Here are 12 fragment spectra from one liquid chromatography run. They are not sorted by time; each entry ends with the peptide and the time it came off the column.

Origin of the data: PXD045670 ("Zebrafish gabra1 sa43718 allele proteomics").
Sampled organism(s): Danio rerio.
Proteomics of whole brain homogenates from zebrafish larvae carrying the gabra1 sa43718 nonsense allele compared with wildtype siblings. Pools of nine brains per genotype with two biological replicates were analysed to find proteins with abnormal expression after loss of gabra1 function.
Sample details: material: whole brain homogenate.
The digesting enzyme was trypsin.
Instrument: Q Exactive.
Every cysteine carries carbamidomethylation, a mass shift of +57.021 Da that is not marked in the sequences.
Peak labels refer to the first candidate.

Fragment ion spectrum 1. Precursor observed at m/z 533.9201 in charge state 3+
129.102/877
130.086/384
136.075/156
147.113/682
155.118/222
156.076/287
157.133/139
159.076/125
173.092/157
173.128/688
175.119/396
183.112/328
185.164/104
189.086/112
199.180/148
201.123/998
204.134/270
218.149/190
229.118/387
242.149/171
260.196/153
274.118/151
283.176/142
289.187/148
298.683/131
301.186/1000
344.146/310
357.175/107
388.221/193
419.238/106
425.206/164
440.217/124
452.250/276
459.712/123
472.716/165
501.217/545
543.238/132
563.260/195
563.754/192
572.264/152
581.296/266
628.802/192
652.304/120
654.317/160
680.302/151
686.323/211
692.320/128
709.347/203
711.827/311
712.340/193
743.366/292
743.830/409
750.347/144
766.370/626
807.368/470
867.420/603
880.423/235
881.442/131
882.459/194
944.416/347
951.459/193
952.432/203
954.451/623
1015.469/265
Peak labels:
ion	m/z
y1	147.113
y2	204.134
y3	301.186
y4	388.221
y7	750.347
y8	807.368
y9	944.416
y9^2	472.716
y10	1015.469
y11^2	572.264
y12^2	628.802
y13^2	686.323
y14^2	743.830
b2	229.118
b3	344.146
b9	951.459
y1-H2O	129.102
y1-NH3	130.086
y3-H2O	283.176
y8-CH4SO	743.366
y9-CH4SO	880.423
y11-H2O^2	563.260
y11-NH3^2	563.754
y13-CH4SO^2	654.317
a2	201.123
internal DIQ	357.175
Best candidate: IDDIQAHGTNM(ox)SPGK
Reliability: 0.99
Eluted at 86.1 min

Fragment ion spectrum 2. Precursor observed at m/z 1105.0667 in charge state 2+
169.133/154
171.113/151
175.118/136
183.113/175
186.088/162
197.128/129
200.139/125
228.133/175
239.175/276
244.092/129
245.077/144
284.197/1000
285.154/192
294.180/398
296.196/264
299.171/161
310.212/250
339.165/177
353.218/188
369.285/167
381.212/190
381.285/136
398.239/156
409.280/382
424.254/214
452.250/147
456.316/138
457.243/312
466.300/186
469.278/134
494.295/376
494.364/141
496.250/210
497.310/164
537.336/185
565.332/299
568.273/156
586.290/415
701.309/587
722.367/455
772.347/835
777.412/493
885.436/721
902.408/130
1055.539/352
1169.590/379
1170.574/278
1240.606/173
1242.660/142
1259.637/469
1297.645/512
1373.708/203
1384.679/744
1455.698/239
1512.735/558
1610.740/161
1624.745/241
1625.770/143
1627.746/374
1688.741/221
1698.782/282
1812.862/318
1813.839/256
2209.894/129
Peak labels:
ion	m/z
y2	294.180
y3	457.243
y4	586.290
y5	701.309
y6	772.347
y7	885.436
y9	1055.539
y10	1169.590
y11	1240.606
y12	1297.645
y13	1384.679
y14	1455.698
y15	1512.735
y16	1627.746
y17	1698.782
y18	1812.862
b2	171.113
b3	284.197
y4-H2O	568.273
y16-NH3	1610.740
b5-NH3	494.295
b6-NH3	565.332
internal NA	186.088
internal LN-CO	200.139
internal LN	228.133
internal ADG	244.092
internal DE	245.077
internal NGI	285.154
internal LNA	299.171
internal GLLN	398.239
Best candidate: LGLLNADGASGANGIIADEYFK
Reliability: 0.99
Eluted at 172.7 min

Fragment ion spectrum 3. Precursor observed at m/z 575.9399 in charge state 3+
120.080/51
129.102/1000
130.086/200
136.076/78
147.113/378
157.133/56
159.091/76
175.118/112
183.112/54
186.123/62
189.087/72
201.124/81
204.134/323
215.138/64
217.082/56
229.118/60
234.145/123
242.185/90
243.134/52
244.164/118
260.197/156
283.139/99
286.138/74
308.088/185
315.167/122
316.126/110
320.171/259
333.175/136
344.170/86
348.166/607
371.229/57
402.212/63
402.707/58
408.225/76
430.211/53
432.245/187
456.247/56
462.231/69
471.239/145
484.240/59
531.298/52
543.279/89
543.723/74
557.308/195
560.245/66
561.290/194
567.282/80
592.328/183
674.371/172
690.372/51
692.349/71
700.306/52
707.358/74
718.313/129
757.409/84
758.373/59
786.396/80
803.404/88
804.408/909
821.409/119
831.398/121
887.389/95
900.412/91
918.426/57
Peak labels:
ion	m/z
y1	147.113
y2	204.134
y3	333.175
y4	432.245
y5	561.290
y6	674.371
y7	821.409
b2	242.185
b3	371.229
b7	758.373
y1-H2O	129.102
y1-NH3	130.086
y2-H2O	186.123
y3-H2O	315.167
y5-H2O	543.279
y7-CH4SO	757.409
y7-H2O	803.404
b8-H2O	887.389
internal VEG	286.138
Best candidate: IKESENGM(ox)M(ox)LEVEGK
Reliability: 0.99
Eluted at 97.6 min

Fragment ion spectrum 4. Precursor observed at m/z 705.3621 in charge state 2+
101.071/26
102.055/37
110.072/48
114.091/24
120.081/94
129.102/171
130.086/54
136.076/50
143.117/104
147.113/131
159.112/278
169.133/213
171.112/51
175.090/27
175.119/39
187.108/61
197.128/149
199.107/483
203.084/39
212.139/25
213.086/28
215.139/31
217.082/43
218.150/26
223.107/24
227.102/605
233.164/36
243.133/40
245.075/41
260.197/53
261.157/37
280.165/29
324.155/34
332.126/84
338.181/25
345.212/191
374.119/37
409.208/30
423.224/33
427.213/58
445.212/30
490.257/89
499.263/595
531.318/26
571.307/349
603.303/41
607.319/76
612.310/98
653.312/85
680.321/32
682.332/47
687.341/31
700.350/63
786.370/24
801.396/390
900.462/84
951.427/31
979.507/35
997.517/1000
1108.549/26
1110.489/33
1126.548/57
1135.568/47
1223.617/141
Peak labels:
ion	m/z
y1	147.113
y3	345.212
y5	571.307
y6	700.350
y7	801.396
y8	900.462
y9	997.517
y9^2	499.263
y11	1223.617
y11^2	612.310
b2	187.108
y1-H2O	129.102
y1-NH3	130.086
y6-H2O	682.332
y9-H2O	979.507
y9-H2O^2	490.257
y10-H2O	1108.549
y11-H2O^2	603.303
a2	159.112
internal VP-CO	169.133
internal PT-CO	171.112
internal VP	197.128
internal PT	199.107
internal PE	227.102
internal PEP	324.155
internal VPEP	423.224
internal PEPVTE	653.312
imm(E)	102.055
Best candidate: SVPEPVTEPEPTK
Reliability: 0.99
Eluted at 113.7 min

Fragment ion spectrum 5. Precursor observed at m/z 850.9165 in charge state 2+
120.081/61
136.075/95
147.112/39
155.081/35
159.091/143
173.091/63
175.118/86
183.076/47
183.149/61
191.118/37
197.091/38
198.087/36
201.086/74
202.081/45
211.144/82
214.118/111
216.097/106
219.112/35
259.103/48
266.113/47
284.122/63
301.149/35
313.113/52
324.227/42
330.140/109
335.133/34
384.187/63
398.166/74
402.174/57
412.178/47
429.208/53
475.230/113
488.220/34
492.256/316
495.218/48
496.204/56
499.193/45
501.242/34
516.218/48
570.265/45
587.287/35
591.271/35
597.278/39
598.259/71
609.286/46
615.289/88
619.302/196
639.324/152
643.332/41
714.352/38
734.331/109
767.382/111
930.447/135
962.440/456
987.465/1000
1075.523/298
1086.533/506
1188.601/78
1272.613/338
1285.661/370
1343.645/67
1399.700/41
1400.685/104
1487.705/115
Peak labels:
ion	m/z
y1	175.118
y4	492.256
y5	639.324
y6	767.382
y7	930.447
y8	987.465
y9	1086.533
y10	1272.613
y11	1343.645
y12	1400.685
y13	1487.705
b2	214.118
b3	301.149
b5	429.208
b6	615.289
b7	714.352
y4-NH3	475.230
b2-NH3	197.091
b3-NH3	284.122
b5-NH3	412.178
b6-H2O	597.278
b6-NH3	598.259
internal PG	155.081
internal SGA-H2O	198.087
internal NS	202.081
internal SGA	216.097
internal NSG	259.103
internal NSGA	330.140
internal SGAW	402.174
imm(F)	120.081
imm(Y)	136.075
imm(W)	159.091
Best candidate: VNSGAWVGYQFPGYR
Reliability: 0.99
Eluted at 163.8 min

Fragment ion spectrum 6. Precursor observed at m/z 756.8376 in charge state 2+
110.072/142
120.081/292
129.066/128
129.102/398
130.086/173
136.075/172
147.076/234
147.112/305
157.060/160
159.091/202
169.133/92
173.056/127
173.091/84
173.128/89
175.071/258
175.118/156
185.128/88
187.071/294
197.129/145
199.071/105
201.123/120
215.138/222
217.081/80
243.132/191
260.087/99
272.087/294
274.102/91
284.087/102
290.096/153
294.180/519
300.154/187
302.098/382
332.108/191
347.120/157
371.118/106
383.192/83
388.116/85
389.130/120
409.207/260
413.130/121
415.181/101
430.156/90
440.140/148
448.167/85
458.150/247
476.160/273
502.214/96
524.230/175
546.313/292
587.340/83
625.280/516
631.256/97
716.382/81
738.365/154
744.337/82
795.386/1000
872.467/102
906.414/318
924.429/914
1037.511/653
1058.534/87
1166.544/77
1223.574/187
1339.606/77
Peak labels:
ion	m/z
y1	147.112
y2	294.180
y3	409.207
y4	524.230
y5	625.280
y6	738.365
y7	795.386
y8	924.429
y9	1037.511
y10	1166.544
y11	1223.574
b2	175.071
b3	290.096
b4	347.120
b5	476.160
y1-H2O	129.102
y1-NH3	130.086
y8-H2O	906.414
b2-H2O	157.060
b3-H2O	272.087
b5-H2O	458.150
a2	147.076
a5	448.167
internal DG	173.056
internal GE	187.071
internal LT-H2O	197.129
internal TD-H2O	199.071
internal LT	215.138
internal TD	217.081
internal EI	243.132
internal SDG	260.087
internal DGE-H2O	284.087
internal GEI	300.154
internal DGE	302.098
internal TDD	332.108
internal SDGE	389.130
internal DGEI	415.181
imm(F)	120.081
Best candidate: SSDGEIEGLTDDFK
Reliability: 0.99
Eluted at 156.0 min

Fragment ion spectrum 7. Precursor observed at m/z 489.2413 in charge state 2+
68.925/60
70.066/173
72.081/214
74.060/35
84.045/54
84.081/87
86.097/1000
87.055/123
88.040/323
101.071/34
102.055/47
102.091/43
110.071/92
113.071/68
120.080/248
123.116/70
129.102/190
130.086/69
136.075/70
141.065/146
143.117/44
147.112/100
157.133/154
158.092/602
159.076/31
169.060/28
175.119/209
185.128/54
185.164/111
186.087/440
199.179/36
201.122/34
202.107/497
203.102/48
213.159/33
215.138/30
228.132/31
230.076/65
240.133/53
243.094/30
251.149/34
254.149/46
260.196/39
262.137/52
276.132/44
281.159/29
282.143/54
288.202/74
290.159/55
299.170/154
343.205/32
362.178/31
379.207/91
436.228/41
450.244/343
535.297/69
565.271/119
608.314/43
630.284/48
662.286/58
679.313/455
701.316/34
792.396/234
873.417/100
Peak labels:
ion	m/z
y1	175.119
y3	379.207
y4	450.244
y5	565.271
y6	679.313
y7	792.396
b2	186.087
b3	299.170
y3-NH3	362.178
y6-NH3	662.286
b2-NH3	169.060
b3-H2O	281.159
b3-NH3	282.143
a1	87.055
a2	158.092
internal AI-CO	157.133
internal AI	185.128
internal IN	228.132
internal ND	230.076
internal AGF	276.132
imm(L/I)	86.097
imm(D)	88.040
imm(F)	120.080
Best candidate: NAINDAGFR
Reliability: 0.90
Eluted at 110.8 min

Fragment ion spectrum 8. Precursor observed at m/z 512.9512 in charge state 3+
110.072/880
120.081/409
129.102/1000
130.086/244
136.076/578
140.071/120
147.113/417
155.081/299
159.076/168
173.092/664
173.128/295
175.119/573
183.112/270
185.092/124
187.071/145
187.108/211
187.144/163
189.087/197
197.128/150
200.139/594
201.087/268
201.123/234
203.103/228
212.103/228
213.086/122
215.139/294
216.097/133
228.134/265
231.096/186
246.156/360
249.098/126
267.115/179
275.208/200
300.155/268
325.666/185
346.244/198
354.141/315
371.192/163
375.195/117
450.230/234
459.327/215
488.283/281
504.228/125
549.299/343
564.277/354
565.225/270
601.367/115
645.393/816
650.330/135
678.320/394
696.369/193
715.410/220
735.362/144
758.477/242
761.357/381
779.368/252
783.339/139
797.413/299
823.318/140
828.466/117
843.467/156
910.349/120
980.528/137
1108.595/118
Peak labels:
ion	m/z
y1	147.113
y2	275.208
y3	346.244
y4	459.327
y6	645.393
y7	758.477
b3	354.141
b6	678.320
b7	779.368
y1-H2O	129.102
y1-NH3	130.086
b7-H2O	761.357
a2	189.087
internal IGE	300.155
internal GEIA	371.192
imm(H)	110.072
Best candidate: SEHPNLTIGEIAKK
Reliability: 0.99
Probable second peptide in the scan: AETEEQHIQHQNILEAR/4 at m/z 512.26, with y1 175.119, b2 201.087, y2 246.156, y4 488.283, y5 601.367, y6 715.410, y7 843.467, y8 980.528
Eluted at 111.4 min

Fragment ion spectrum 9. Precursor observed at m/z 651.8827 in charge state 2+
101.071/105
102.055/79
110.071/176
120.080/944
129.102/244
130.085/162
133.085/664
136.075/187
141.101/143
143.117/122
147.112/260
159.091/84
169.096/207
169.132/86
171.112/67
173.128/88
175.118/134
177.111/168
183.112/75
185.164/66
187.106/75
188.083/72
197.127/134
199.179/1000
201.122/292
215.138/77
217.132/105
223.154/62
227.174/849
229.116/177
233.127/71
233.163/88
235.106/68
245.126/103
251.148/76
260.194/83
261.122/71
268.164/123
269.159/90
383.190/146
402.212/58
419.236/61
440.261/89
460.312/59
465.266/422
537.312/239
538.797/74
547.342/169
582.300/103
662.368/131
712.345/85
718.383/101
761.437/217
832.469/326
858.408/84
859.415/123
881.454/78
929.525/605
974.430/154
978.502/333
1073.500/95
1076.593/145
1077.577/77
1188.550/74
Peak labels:
ion	m/z
y1	147.112
y2	260.194
y4	460.312
y5	547.342
y6	662.368
y7	761.437
y8	832.469
y9	929.525
y9^2	465.266
y10	1076.593
y10^2	538.797
b2	227.174
y1-H2O	129.102
y1-NH3	130.085
a2	199.179
internal PA-CO	141.101
internal AV-CO	143.117
internal PA	169.096
internal AV	171.112
internal SL-CO	173.128
internal SL-H2O	183.112
internal SL	201.122
internal FP-CO	217.132
internal FP	245.126
internal PAV	268.164
internal PAVD	383.190
imm(F)	120.080
Best candidate: LLFPAVDSSLLK
Reliability: 0.90
Eluted at 172.5 min

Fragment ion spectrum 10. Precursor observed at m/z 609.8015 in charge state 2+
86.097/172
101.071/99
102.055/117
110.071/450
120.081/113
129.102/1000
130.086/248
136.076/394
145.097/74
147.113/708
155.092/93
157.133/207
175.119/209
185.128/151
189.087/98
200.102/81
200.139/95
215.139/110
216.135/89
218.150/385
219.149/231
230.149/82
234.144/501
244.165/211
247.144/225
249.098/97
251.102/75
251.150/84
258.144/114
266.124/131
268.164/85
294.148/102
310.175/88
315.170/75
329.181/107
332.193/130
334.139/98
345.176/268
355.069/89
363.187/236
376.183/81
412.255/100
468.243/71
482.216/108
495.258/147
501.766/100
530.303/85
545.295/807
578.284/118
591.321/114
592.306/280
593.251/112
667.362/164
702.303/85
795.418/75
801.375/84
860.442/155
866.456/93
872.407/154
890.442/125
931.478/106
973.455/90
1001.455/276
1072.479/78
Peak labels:
ion	m/z
y1	147.113
y2	218.150
y9^2	501.766
b6	702.303
b7	801.375
b8	872.407
b9	1001.455
b10	1072.479
y1-H2O	129.102
y1-NH3	130.086
y2-H2O	200.139
y3-H2O	329.181
a2	189.087
a9	973.455
imm(E)	102.055
Best candidate: SEERAEVAEAK
Reliability: 0.99
Eluted at 55.8 min

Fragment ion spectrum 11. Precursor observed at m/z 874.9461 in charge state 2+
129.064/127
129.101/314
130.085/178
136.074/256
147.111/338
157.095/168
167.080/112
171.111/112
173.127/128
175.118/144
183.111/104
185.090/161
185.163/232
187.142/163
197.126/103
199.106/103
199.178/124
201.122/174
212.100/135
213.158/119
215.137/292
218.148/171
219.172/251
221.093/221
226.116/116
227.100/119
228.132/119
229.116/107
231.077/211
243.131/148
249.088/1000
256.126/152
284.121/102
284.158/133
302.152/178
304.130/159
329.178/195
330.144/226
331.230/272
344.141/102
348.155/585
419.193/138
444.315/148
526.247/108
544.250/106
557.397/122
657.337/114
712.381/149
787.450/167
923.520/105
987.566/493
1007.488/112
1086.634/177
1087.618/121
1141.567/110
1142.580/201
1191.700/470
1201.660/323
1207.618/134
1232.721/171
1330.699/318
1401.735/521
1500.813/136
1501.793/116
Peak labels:
ion	m/z
y1	147.111
y2	218.148
y3	331.230
y4	444.315
y5	557.397
y7	787.450
y9	987.566
y10	1086.634
y11	1201.660
y12	1330.699
y13	1401.735
y14	1500.813
b2	249.088
b3	348.155
b4	419.193
y1-H2O	129.101
y1-NH3	130.085
y2-NH3	201.122
y12-NH3^2	657.337
b2-CH4SO	185.090
b2-H2O	231.077
b3-CH4SO	284.158
b3-H2O	330.144
a2	221.093
internal VA	171.111
internal LD	229.116
internal EDV	344.141
Best candidate: M(ox)TVAEDVSLDDLILAK
Reliability: 0.90
Eluted at 172.1 min

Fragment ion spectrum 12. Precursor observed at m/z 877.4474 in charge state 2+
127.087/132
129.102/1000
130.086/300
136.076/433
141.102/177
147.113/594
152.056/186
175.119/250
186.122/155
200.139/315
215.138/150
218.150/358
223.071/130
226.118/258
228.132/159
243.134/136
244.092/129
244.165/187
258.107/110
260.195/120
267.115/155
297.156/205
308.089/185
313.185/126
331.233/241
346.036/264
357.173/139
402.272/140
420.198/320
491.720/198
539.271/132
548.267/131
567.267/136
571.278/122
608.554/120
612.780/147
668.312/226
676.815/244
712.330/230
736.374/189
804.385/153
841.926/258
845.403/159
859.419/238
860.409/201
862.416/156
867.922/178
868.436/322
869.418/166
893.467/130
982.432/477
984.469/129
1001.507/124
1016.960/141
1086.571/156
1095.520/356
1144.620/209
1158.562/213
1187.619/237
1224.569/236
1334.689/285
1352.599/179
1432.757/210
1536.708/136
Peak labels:
ion	m/z
y1	147.113
y2	218.150
y3	331.233
y4	402.272
y10	1086.571
y11	1187.619
y12	1334.689
y13^2	736.374
y16^2	841.926
b3	226.118
b5	420.198
b6	567.267
b7	668.312
b10	982.432
b10^2	491.720
b11	1095.520
b11^2	548.267
b12	1224.569
b12^2	612.780
b13	1352.599
b13^2	676.815
b14^2	712.330
b16^2	804.385
y1-H2O	129.102
y1-NH3	130.086
y2-H2O	200.139
a2	141.102
a6	539.271
precursor-H2O^2	868.436
internal EI-CO	215.138
internal EI	243.134
internal EQ	258.107
internal QAL	313.185
Best candidate: APGGHFTNAEIEQALAK
Reliability: 0.99
Eluted at 142.4 min